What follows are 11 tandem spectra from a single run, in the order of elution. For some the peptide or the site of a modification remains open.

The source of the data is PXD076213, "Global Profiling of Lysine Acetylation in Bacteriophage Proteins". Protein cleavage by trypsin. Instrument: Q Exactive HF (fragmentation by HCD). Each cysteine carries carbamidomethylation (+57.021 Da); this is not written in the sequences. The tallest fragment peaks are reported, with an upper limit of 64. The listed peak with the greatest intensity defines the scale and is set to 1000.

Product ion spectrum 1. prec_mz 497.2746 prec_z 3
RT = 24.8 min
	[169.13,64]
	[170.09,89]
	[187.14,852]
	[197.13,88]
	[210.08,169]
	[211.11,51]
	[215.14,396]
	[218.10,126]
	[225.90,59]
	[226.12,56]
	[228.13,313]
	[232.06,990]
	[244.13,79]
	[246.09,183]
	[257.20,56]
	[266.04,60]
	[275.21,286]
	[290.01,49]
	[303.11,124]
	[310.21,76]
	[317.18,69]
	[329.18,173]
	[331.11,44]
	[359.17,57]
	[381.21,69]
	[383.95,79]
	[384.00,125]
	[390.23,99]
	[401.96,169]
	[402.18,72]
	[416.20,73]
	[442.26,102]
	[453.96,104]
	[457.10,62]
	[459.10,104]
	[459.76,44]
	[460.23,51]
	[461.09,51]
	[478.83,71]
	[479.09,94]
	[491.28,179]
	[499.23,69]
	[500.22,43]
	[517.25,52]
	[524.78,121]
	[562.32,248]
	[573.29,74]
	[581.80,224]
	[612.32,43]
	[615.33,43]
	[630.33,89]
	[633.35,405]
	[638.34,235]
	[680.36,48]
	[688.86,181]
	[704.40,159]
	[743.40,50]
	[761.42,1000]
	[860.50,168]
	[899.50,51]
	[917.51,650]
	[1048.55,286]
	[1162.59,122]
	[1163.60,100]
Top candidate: ITLNMGVGAAATDKK
Assignment confidence: 99%
Modified residues: none
Formula: C63H112N18O21S
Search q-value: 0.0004
Peak labels:
275.21	y2
390.23	y3
491.28	y4
562.32	y5
633.35	y6
317.18	y6 2+
704.40	y7
761.42	y8
381.21	y8 2+
860.50	y9
917.51	y10
1048.55	y11
524.78	y11 2+
1162.59	y12
581.80	y12 2+
638.34	y13 2+
688.86	y14 2+
215.14	b2
442.26	b4
630.33	b6
257.20	y2-H2O
743.40	y8-H2O
899.50	y10-H2O
573.29	y12-NH3 2+
680.36	y14-NH3 2+
197.13	b2-H2O
310.21	b3-H2O
612.32	b6-H2O
187.14	a2
218.10	internal-NM-CO
228.13	internal-LN
244.13	internal-DK
246.09	internal-NM
303.11	internal-NMG
329.18	internal-TLN
402.18	internal-NMGV
460.23	internal-TLNM

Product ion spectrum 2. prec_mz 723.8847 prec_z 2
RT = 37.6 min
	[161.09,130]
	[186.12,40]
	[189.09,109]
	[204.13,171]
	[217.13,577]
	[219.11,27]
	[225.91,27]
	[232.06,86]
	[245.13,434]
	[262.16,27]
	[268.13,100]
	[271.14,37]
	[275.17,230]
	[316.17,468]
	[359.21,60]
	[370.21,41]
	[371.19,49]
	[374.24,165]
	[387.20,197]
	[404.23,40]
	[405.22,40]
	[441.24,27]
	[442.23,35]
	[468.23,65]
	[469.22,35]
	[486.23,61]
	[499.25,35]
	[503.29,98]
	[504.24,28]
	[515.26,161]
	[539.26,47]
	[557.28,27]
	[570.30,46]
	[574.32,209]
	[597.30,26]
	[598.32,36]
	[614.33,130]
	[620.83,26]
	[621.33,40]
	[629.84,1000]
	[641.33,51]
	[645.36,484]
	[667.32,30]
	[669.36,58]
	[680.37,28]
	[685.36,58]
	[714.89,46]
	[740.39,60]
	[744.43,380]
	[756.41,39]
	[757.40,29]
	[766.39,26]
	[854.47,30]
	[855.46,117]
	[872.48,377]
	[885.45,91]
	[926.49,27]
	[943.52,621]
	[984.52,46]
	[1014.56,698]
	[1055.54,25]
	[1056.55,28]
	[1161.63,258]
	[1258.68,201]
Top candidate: STPFAAQVAAEVAGK
Assignment confidence: 99%
Modified residues: none
Formula: C64H103N17O21
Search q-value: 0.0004
Peak labels:
204.13	y2
275.17	y3
374.24	y4
503.29	y5
574.32	y6
645.36	y7
744.43	y8
872.48	y9
943.52	y10
1014.56	y11
1161.63	y12
1258.68	y13
629.84	y13 2+
680.37	y14 2+
189.09	b2
504.24	b5
186.12	y2-H2O
854.47	y9-H2O
855.46	y9-NH3
620.83	y13-H2O 2+
621.33	y13-NH3 2+
268.13	b3-H2O
486.23	b5-H2O
161.09	a2
217.13	internal-PF-CO
219.11	internal-FA
245.13	internal-PF
271.14	internal-AAQ
316.17	internal-PFA
370.21	internal-AAQV
371.19	internal-VAAE
387.20	internal-PFAA
515.26	internal-PFAAQ
614.33	internal-PFAAQV

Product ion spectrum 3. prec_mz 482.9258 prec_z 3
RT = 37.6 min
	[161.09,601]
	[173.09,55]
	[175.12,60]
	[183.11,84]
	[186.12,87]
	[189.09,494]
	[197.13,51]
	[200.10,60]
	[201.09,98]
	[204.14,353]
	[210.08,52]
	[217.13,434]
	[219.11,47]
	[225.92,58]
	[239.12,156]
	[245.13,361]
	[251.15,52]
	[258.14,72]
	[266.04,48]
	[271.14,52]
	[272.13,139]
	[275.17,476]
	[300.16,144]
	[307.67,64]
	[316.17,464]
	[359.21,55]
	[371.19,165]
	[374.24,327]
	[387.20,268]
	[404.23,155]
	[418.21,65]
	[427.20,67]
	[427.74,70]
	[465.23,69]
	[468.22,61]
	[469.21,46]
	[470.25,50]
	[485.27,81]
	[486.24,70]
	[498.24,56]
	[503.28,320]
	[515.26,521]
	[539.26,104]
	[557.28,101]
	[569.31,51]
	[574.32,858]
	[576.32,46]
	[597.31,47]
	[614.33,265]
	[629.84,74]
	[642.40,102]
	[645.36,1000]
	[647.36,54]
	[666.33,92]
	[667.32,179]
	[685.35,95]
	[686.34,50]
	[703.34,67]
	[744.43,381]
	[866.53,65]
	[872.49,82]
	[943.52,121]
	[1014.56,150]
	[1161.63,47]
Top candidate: STPFAAQVAAEVAGK
Assignment confidence: 99%
Modified residues: none
Formula: C64H103N17O21
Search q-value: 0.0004
Peak labels:
204.14	y2
275.17	y3
374.24	y4
503.28	y5
574.32	y6
645.36	y7
744.43	y8
872.49	y9
943.52	y10
1014.56	y11
1161.63	y12
629.84	y13 2+
189.09	b2
703.34	b7
186.12	y2-H2O
485.27	y5-H2O
427.74	y9-H2O 2+
486.24	b5-H2O
557.28	b6-H2O
161.09	a2
173.09	internal-AE-CO
200.10	internal-AQ
201.09	internal-AE
217.13	internal-PF-CO
219.11	internal-FA
245.13	internal-PF
271.14	internal-AAQ
272.13	internal-AAE
300.16	internal-AEV
316.17	internal-PFA
371.19	internal-VAAE
387.20	internal-PFAA
418.21	internal-FAAQ
515.26	internal-PFAAQ
614.33	internal-PFAAQV

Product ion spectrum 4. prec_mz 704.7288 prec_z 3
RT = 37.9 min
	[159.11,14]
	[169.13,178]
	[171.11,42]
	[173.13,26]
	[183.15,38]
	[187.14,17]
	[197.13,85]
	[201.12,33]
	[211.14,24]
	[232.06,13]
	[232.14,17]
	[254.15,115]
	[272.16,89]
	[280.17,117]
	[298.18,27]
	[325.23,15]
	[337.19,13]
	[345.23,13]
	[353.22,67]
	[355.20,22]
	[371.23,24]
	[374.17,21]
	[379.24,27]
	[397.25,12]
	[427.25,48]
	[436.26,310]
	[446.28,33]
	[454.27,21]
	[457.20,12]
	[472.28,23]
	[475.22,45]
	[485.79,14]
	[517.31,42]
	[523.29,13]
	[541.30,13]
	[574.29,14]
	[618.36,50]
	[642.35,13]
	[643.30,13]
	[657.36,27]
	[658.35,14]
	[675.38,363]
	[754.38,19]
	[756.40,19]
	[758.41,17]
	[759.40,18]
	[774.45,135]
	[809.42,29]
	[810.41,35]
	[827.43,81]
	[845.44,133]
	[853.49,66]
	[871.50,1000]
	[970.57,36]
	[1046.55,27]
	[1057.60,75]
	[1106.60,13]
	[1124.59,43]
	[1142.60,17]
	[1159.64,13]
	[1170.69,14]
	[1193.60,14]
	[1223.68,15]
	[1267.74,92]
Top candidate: GLTVTSTNAPISVPVGTATLGR
Assignment confidence: 99%
Modified residues: none
Formula: C91H158N26O31
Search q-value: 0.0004
Peak labels:
232.14	y2
345.23	y3
446.28	y4
517.31	y5
618.36	y6
675.38	y7
774.45	y8
871.50	y9
436.26	y9 2+
970.57	y10
485.79	y10 2+
1057.60	y11
1170.69	y12
1267.74	y13
171.11	b2
272.16	b3
371.23	b4
472.28	b5
845.44	b9
1142.60	b12
658.35	y7-NH3
853.49	y9-H2O
427.25	y9-H2O 2+
254.15	b3-H2O
353.22	b4-H2O
454.27	b5-H2O
541.30	b6-H2O
642.35	b7-H2O
756.40	b8-H2O
827.43	b9-H2O
1124.59	b12-H2O
1223.68	b13-H2O
169.13	internal-VP-CO
173.13	internal-TV-CO
183.15	internal-PI-CO
197.13	internal-VP
201.12	internal-TV
211.14	internal-PI
280.17	internal-PIS-H2O
298.18	internal-PIS
355.20	internal-PVGT
374.17	internal-STNA
397.25	internal-PISV

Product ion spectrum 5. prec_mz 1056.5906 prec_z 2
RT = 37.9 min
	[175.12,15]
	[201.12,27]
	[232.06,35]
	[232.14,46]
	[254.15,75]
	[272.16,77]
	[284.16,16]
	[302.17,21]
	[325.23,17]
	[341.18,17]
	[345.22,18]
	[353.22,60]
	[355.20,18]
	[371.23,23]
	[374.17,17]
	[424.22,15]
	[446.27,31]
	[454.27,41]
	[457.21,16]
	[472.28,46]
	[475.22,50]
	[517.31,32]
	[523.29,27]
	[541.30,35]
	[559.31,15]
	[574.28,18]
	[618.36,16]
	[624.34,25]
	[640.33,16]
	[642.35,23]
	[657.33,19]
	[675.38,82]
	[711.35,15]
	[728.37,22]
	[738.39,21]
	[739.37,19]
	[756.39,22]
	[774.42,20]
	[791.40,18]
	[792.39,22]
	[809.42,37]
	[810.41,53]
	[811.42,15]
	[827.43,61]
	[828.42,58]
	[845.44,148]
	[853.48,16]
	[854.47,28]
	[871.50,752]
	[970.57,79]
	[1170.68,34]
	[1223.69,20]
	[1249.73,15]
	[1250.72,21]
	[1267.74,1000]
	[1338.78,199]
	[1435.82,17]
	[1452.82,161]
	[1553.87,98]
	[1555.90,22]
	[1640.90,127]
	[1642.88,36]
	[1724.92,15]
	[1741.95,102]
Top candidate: GLTVTSTNAPISVPVGTATLGR
Assignment confidence: 99%
Modified residues: none
Formula: C91H158N26O31
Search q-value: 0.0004
Peak labels:
175.12	y1
232.14	y2
345.22	y3
446.27	y4
517.31	y5
618.36	y6
675.38	y7
871.50	y9
970.57	y10
1170.68	y12
1267.74	y13
1338.78	y14
1452.82	y15
1553.87	y16
1640.90	y17
1741.95	y18
272.16	b3
371.23	b4
472.28	b5
559.31	b6
845.44	b9
853.48	y9-H2O
854.47	y9-NH3
1249.73	y13-H2O
1250.72	y13-NH3
1724.92	y18-NH3
254.15	b3-H2O
353.22	b4-H2O
454.27	b5-H2O
541.30	b6-H2O
642.35	b7-H2O
756.39	b8-H2O
827.43	b9-H2O
828.42	b9-NH3
201.12	internal-TV
302.17	internal-TVT
355.20	internal-PVGT
374.17	internal-STNA

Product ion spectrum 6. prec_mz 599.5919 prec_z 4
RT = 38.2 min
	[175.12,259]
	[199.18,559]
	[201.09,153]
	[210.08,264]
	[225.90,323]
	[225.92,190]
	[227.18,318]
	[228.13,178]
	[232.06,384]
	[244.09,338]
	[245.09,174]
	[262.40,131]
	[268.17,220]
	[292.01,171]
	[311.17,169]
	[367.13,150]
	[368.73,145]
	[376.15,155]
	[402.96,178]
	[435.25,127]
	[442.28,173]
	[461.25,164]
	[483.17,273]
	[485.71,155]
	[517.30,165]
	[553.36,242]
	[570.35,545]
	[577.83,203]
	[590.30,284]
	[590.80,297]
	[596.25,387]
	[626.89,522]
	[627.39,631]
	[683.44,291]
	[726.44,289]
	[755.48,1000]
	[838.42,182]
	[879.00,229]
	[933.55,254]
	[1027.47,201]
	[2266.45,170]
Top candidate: LLDGAVADM(+15.99)QLIAGQKPVVTLAR
Assignment confidence: 90%
Modified residues: oxidation on M9
Formula: C105H183N29O32S
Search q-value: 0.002
Peak labels:
175.12	y1
755.48	y7
570.35	y11 2+
626.89	y12 2+
683.44	y13 2+
227.18	b2
442.28	y4-H2O
199.18	a2
228.13	internal-GAV
244.09	internal-DGA
627.39	y12 2+ M+1

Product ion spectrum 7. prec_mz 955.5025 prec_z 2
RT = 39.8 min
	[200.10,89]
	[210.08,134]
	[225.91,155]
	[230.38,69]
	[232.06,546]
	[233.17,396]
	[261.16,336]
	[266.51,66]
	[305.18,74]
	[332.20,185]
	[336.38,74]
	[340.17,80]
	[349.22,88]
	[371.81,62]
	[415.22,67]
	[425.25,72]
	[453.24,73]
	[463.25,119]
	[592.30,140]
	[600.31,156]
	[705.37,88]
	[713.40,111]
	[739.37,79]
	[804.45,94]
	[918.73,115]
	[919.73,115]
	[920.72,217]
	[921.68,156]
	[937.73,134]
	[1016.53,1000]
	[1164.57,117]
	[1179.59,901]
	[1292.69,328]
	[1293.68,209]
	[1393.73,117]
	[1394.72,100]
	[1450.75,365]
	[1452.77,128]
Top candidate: FLAQGTIYPDVIESAASK
Assignment confidence: 99%
Modified residues: none
Formula: C87H136N20O28
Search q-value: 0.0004
Peak labels:
305.18	y3
463.25	y5
592.30	y6
705.37	y7
804.45	y8
1016.53	y10
1179.59	y11
1292.69	y12
1393.73	y13
1450.75	y14
261.16	b2
332.20	b3
600.31	b6-H2O
713.40	b7-H2O
233.17	a2
200.10	internal-AQ

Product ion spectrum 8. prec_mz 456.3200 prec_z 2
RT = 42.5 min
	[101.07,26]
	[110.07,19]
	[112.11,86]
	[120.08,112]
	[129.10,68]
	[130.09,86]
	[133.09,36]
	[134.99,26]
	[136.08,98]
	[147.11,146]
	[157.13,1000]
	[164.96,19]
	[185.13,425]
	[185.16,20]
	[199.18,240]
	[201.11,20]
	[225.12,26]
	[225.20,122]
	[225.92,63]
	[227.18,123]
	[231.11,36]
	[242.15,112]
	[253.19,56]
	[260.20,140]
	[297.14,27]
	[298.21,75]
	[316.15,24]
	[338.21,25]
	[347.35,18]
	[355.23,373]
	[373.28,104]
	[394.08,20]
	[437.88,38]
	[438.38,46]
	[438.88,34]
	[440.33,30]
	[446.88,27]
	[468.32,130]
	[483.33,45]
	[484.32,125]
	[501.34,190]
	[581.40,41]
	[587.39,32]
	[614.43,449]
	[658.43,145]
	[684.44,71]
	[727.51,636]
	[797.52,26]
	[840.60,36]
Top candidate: LAGLALLLK
Assignment confidence: 85%
Modified residues: none
Formula: C44H82N10O10
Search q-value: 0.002
Peak labels:
147.11	y1
260.20	y2
373.28	y3
727.51	y7
185.13	b2
242.15	b3
355.23	b4
129.10	y1-H2O
130.09	y1-NH3
157.13	a2
199.18	internal-LL-CO
227.18	internal-LL
298.21	internal-LAL

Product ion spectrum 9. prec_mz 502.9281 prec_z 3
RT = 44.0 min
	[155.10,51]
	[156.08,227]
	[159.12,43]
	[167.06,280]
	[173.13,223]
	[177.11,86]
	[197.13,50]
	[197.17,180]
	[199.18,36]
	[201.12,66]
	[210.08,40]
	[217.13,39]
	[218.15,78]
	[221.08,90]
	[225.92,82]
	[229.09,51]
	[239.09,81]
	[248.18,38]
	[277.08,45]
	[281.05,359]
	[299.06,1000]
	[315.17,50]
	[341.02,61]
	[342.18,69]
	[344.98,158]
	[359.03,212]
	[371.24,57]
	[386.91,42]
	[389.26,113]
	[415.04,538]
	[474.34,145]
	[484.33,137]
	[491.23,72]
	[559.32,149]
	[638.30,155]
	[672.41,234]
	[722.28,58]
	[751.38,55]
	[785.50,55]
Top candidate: TVNMM(+15.99)ELINNIAK
Assignment confidence: 60%
Competing matches: TVNM(+15.99)MELINNIAK (40%)
The site of the modification is ambiguous.
Peak labels under the best match:
218.15	y2
559.32	y5
672.41	y6
785.50	y7
201.12	b2
315.17	b3
722.28	b6
173.13	a2

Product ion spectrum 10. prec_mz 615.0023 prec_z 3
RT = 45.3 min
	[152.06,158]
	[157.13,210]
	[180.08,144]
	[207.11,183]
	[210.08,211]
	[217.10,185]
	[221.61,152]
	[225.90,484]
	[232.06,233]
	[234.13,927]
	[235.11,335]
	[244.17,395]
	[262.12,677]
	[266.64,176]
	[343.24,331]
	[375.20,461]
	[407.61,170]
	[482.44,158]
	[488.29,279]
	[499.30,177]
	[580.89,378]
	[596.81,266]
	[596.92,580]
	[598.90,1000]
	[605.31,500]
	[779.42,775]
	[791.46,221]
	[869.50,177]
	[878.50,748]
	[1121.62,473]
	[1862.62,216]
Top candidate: NFIYAIGSVVGPHPFPK
Assignment confidence: 90%
Modified residues: none
Formula: C90H131N21O21
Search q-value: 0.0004
Peak labels:
244.17	y2
488.29	y4
878.50	y8
791.46	y15 2+
262.12	b2
375.20	b3
779.42	b7
1121.62	b11
234.13	a2

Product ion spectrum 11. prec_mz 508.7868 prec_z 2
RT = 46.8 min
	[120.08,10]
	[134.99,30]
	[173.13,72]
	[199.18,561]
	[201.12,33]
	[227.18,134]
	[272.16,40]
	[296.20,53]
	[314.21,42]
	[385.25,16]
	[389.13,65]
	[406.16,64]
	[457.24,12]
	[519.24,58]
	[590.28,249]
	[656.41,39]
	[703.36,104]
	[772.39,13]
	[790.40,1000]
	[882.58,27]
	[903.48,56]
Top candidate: LLSNAEEIK
Assignment confidence: 75%
Peak labels:
703.36	y6
790.40	y7
903.48	y8
227.18	b2
314.21	b3
772.39	y7-H2O
296.20	b3-H2O
199.18	a2
173.13	internal-LS-CO
201.12	internal-LS